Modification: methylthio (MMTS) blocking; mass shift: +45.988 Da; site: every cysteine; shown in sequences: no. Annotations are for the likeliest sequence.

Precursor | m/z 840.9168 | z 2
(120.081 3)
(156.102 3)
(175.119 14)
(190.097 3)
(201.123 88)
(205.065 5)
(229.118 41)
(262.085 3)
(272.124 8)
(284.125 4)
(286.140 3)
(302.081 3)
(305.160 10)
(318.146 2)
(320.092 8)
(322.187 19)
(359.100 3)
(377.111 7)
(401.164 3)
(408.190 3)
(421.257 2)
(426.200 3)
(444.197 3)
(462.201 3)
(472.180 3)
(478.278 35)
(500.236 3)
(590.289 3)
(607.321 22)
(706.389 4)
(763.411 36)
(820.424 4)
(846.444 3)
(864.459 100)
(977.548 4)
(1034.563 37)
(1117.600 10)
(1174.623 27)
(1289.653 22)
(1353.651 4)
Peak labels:
175.119: y1 +R
322.187: y2 +F
421.257: y3 +V
478.278: y4 +G
607.321: y5 +E
706.389: y6 +V
763.411: y7 +G
864.459: y8 +T
977.548: y9 +I
1034.563: y10 +G
1353.651: y13 +DGM[+15.9949]
229.118: b2 +DI
500.236: b5 +VDG
305.160: y2-NH3
590.289: y5-NH3
846.444: y8-H2O
1117.600: y11-CH4SO
1174.623: y12-CH4SO
1289.653: y13-CH4SO
201.123: a2
205.065: int GM[+15.9949]
262.085: int GM[+15.9949]G
272.124: int VDG
286.140: int GVE
318.146: int M[+15.9949]GI
320.092: int DGM[+15.9949]
377.111: int DGM[+15.9949]G
120.081: immonium F
Likeliest peptide: DIVDGM[+15.9949]GITGVEGVFR
Match probability: 0.99
Formula: C72H117N19O25S; Calculated mass: 1679.8189 Da; Error: +0.1 ppm; Intensity explained: 93%; Cleavages seen: 13 of 15; Source protein: Serine-protein kinase ATM (ATM, Q13315); Organism: Homo sapiens; Stretches of unproven order: D1-I2, D4-G5

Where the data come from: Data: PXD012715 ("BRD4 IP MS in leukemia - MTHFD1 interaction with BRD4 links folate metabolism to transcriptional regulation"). The sample analysed here came from Homo sapiens. The sample: strain: MV4-11; material: nuclear extract of leukemia cells; treatment: anti-BRD4 pull-down; extract: BRD4 immunopurification, on-bead digest. Digested with trypsin. Acquisition: HCD on Q Exactive.